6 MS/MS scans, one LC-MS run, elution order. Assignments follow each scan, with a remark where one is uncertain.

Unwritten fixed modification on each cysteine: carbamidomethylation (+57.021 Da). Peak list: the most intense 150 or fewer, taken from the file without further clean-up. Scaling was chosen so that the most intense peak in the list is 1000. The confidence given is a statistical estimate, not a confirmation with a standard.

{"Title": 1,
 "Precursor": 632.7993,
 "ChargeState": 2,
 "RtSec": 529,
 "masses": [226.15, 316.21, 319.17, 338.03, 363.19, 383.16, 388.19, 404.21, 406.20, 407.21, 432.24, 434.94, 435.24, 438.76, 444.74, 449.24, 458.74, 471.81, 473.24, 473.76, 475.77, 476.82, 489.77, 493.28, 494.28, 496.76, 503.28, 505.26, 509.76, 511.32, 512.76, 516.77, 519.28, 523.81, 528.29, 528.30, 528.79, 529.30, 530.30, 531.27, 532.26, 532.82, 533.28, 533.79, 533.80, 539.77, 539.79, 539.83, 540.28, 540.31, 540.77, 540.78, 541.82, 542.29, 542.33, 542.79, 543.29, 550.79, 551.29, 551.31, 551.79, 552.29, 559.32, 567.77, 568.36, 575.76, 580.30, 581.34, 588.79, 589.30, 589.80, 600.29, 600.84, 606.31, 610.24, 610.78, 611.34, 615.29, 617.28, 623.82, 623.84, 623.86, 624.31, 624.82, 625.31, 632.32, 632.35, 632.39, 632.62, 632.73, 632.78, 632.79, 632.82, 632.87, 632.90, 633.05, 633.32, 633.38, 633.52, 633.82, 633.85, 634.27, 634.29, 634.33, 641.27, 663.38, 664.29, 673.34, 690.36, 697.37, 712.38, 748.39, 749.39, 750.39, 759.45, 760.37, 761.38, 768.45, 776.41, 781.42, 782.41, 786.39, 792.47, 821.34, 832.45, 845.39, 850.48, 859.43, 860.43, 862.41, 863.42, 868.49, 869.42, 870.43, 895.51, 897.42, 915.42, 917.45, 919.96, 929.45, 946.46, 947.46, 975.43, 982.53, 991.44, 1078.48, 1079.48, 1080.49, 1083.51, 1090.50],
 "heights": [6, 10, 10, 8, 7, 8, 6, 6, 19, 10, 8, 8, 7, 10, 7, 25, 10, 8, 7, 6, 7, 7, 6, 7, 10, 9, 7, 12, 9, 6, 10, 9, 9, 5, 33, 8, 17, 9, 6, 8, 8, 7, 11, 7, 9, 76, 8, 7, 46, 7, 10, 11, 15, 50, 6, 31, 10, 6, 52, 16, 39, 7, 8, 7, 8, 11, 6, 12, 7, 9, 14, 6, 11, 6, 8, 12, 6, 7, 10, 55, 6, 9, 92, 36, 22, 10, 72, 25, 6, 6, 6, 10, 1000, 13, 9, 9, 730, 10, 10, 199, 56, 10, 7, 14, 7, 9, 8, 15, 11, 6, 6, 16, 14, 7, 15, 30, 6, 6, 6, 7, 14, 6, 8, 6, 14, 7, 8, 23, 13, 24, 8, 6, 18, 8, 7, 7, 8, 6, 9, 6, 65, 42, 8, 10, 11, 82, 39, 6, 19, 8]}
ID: SVSENSRVSHY
Certainty: almost certain, 99%
Next best: none found
Precursor mass error: -0.3 ppm
Bonds covered: 8 of 10
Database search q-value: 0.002
Peak assignments: 319.17 = y_2, 388.19 = y_3-H2O, 406.20 = y_3, 505.26 = y_4, 539.77 = y_9++, 542.29 = b_10++, 623.82 = precursor-H2O++, 748.39 = y_6, 760.37 = b_7, 761.38 = b_7 M+1, 845.39 = y_7-NH3, 859.43 = b_8, 860.43 = b_8 M+1, 862.41 = y_7, 863.42 = y_7 M+1, 929.45 = b_9-NH3, 946.46 = b_9, 947.46 = b_9 M+1, 991.44 = y_8, 1078.48 = y_9, 1079.48 = y_9 M+1, 1083.51 = b_10

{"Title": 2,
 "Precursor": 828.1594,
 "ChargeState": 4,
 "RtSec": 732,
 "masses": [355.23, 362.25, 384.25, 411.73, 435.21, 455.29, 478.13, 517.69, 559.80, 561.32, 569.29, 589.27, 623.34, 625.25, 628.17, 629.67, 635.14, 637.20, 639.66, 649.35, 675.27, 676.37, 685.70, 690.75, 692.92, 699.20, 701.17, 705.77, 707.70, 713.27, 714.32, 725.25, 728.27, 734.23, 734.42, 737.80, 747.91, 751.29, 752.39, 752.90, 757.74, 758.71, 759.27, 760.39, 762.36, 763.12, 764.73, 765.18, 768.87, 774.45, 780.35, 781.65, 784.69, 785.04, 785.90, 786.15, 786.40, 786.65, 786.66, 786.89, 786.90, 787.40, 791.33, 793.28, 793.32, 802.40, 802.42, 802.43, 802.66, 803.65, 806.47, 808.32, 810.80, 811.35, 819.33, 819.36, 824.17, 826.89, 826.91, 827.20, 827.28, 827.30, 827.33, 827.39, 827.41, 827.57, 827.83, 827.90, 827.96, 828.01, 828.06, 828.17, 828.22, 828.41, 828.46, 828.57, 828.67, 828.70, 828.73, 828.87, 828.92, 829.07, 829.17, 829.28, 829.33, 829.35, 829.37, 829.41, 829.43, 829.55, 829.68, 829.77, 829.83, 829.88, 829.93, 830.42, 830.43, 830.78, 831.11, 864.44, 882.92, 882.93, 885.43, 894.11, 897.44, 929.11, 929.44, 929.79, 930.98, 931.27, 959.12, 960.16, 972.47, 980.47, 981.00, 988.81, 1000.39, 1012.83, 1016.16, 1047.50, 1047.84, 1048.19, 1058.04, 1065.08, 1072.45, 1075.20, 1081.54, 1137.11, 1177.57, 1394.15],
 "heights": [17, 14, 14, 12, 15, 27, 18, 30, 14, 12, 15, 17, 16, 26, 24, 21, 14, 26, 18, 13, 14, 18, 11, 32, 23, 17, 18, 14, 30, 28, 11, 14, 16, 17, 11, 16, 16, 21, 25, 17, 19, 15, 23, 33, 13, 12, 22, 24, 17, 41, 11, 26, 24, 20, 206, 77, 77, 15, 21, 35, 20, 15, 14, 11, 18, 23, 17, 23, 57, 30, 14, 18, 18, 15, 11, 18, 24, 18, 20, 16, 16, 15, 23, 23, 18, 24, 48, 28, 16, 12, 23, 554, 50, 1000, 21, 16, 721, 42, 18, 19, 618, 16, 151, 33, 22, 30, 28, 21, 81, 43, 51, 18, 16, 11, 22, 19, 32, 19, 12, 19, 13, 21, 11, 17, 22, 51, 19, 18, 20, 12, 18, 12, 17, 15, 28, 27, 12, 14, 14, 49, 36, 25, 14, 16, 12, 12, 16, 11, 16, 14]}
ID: not identified

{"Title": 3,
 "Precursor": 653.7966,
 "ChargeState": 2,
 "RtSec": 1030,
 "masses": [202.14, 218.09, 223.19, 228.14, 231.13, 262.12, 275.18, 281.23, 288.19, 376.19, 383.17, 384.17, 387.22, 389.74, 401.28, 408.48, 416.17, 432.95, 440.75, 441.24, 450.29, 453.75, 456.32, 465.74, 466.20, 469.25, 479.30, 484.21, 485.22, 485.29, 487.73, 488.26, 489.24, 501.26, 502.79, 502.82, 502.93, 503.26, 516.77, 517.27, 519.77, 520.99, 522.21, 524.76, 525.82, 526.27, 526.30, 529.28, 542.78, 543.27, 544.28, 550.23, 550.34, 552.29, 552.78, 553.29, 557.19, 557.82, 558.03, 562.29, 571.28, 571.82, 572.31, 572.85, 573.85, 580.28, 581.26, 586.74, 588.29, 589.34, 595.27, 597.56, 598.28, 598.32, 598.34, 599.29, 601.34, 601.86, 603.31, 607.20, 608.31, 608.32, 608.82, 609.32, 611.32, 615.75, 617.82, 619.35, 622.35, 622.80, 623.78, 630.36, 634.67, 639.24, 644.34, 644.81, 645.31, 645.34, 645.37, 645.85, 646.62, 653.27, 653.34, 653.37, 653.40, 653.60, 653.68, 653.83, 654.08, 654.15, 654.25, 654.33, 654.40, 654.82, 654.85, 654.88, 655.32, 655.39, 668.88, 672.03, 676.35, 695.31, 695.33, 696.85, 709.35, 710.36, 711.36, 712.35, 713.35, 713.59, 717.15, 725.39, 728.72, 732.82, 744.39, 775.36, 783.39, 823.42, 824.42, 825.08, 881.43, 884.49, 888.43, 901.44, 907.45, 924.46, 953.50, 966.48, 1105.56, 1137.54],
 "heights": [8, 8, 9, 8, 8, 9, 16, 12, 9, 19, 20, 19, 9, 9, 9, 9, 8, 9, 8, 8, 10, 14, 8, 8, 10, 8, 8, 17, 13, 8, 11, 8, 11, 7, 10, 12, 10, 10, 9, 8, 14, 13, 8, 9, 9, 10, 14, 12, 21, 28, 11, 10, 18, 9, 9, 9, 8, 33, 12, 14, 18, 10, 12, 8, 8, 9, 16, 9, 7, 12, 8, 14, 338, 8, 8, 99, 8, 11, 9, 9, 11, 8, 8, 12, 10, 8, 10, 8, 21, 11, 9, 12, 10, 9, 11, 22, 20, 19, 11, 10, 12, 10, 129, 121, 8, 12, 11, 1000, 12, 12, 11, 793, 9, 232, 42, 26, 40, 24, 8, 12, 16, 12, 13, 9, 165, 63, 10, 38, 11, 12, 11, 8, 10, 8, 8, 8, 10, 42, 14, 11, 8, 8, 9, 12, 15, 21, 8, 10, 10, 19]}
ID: RYYDPKTCGF
Certainty: almost certain, 98%
Next best: none found
Precursor mass error: -2.0 ppm
Bonds covered: 5 of 9
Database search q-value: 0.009
From protein: Aspartate aminotransferase, mitochondrial (GOT2, P00505)
Peak assignments: 223.19 = y_2, 383.17 = y_3, 484.21 = y_4, 580.28 = b_4-H2O, 581.26 = b_4-NH3, 598.28 = b_4, 695.33 = b_5, 709.35 = y_6, 710.36 = y_6 M+1, 823.42 = b_6, 824.42 = b_6 M+1, 907.45 = b_7-NH3, 924.46 = b_7

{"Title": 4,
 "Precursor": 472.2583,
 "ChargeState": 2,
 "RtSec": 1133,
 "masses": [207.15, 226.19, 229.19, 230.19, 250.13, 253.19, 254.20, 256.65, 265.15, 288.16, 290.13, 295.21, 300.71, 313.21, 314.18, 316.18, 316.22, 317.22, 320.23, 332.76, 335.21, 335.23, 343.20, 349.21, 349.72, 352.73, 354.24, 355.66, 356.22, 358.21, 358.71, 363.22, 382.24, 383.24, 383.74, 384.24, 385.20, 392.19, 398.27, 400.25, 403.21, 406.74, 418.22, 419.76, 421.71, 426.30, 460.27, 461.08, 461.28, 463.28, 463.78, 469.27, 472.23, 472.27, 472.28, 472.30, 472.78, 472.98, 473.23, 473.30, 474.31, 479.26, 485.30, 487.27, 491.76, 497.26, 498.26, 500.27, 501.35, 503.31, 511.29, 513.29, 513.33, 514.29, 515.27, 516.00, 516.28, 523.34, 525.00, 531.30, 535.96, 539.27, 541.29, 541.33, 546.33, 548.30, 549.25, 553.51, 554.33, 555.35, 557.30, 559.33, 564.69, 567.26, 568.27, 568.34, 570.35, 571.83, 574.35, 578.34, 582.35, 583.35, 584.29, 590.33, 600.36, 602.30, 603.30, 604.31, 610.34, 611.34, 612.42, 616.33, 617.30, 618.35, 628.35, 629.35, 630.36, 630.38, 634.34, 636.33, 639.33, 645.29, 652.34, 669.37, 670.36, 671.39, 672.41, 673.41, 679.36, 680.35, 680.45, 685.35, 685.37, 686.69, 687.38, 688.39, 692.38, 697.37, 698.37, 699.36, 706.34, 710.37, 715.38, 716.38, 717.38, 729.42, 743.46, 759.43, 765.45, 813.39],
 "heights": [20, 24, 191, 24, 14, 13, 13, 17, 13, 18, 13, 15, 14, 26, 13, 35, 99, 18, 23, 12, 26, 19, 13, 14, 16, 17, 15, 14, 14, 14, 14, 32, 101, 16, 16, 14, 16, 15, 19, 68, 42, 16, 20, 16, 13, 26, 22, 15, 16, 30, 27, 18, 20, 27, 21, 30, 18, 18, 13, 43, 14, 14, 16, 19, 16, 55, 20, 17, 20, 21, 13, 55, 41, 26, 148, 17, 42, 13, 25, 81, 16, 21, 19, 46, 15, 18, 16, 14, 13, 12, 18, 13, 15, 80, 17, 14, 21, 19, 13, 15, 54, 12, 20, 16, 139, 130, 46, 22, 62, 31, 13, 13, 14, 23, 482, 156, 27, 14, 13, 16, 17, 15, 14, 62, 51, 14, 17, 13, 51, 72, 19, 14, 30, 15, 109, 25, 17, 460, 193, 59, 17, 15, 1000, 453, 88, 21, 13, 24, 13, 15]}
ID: SPKSDISPL
Certainty: almost certain, 98%
Next best: none found
Precursor mass error: -0.2 ppm
Bonds covered: 6 of 8
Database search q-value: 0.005
From protein: Microtubule-associated protein 1B (MAP1B, P46821)
Peak assignments: 229.19 = y_2, 313.21 = b_3, 316.22 = y_3, 382.24 = b_4-H2O, 400.25 = b_4, 497.26 = b_5-H2O, 515.27 = b_5, 600.36 = a_6, 610.34 = b_6-H2O, 628.35 = b_6, 629.35 = b_6 M+1, 687.38 = a_7, 697.37 = b_7-H2O, 715.38 = b_7, 716.38 = b_7 M+1, 759.43 = y_7

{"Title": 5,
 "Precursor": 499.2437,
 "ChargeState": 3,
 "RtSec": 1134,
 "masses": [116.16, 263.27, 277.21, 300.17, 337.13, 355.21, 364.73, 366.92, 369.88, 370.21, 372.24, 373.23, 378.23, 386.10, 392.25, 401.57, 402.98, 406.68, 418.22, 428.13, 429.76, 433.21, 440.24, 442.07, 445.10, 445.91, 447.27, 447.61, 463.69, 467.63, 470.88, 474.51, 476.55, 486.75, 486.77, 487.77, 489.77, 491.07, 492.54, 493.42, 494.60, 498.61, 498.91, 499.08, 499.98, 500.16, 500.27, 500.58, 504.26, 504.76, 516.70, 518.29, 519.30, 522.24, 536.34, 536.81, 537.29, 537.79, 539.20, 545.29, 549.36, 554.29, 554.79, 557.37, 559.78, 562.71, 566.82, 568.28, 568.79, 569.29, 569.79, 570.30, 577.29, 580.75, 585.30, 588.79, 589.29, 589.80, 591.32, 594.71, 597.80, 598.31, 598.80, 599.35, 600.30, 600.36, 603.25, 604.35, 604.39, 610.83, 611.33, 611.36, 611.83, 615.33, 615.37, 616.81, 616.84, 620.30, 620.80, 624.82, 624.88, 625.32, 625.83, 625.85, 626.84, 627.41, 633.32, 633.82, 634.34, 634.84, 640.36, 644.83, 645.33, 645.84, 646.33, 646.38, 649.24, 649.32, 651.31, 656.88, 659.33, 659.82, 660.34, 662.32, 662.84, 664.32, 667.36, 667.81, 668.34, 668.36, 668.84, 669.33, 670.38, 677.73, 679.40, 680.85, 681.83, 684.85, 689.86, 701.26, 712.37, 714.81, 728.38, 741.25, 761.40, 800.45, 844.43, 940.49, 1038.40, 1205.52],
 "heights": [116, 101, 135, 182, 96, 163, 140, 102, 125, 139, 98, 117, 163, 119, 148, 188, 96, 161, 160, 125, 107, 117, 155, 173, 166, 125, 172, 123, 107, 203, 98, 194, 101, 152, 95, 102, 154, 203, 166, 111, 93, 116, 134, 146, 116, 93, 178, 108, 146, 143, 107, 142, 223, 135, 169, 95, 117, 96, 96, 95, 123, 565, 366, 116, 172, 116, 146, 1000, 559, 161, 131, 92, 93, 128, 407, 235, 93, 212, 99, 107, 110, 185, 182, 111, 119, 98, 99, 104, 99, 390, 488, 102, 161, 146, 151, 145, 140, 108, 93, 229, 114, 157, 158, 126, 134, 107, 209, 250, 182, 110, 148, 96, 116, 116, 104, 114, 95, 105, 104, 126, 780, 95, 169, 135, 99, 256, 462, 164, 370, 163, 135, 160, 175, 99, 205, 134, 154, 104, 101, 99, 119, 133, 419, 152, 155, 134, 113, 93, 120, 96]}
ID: no confident match

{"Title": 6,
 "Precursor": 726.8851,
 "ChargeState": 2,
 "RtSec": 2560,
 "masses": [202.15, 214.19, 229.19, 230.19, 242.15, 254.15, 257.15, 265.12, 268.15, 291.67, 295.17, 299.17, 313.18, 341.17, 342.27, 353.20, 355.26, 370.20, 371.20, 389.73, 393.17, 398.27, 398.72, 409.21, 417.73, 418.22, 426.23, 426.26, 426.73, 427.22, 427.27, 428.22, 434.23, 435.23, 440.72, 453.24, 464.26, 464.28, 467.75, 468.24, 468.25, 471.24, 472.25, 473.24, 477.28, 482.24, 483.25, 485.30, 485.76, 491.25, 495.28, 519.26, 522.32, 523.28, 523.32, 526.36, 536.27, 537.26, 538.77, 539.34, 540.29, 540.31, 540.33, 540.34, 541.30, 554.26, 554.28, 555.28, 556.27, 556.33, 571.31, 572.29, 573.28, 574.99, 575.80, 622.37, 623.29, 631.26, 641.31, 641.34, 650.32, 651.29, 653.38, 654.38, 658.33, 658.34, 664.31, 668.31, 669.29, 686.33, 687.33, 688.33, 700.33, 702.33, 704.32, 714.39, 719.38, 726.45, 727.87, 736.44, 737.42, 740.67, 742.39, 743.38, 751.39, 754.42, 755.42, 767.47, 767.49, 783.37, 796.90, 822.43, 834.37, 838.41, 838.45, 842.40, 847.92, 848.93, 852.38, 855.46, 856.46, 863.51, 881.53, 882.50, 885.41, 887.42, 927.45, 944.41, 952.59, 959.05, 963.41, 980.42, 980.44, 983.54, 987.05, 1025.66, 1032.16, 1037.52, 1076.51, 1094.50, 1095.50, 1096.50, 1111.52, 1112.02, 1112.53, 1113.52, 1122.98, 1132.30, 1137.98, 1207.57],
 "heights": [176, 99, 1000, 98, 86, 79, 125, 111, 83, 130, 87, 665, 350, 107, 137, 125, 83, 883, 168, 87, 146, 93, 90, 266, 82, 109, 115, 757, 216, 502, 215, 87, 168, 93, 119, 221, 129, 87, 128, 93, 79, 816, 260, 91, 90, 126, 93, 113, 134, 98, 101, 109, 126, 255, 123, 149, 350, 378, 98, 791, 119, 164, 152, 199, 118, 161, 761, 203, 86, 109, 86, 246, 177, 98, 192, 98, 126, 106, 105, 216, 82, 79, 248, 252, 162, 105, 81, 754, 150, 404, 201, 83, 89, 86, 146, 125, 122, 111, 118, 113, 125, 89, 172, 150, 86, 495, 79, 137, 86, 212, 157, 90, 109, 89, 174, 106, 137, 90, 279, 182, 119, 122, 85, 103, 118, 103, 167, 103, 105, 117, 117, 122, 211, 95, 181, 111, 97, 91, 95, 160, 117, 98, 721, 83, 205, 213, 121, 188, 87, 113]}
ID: (ac)-AANATTNPSQLLPL
Certainty: almost certain, 99%
Next best: none found
Precursor mass error: -4.4 ppm
Bonds covered: 8 of 13
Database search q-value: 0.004
From protein: U6 snRNA-associated Sm-like protein LSm5 (LSM5, Q9Y4Y9)
Peak assignments: 229.19 = y_2, 299.17 = b_3, 342.27 = y_3, 353.20 = b_4-NH3, 370.20 = b_4, 371.20 = b_4 M+1, 453.24 = b_5-H2O, 471.24 = b_5, 472.25 = b_5 M+1, 554.28 = b_6-H2O, 572.29 = b_6, 653.38 = y_6-NH3, 668.31 = b_7-H2O, 686.33 = b_7, 687.33 = b_7 M+1, 767.47 = y_7, 783.37 = b_8, 852.38 = b_9-H2O, 881.53 = y_8, 980.44 = b_10-H2O, 1094.50 = b_11-NH3, 1095.50 = b_11-NH3 M+1, 1111.52 = b_11, 1207.57 = b_12-NH3

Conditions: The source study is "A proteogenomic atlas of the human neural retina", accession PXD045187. Species sampled: Homo sapiens. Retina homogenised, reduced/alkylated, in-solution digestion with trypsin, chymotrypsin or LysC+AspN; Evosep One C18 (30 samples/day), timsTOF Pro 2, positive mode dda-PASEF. Sample conditions: material: neural retina; clinical group: healthy (no visual impairment). The peptides result from digestion with chymotrypsin. These spectra were measured on timsTOF Pro 2. MS2 resolution: low (0.5 m/z tolerance).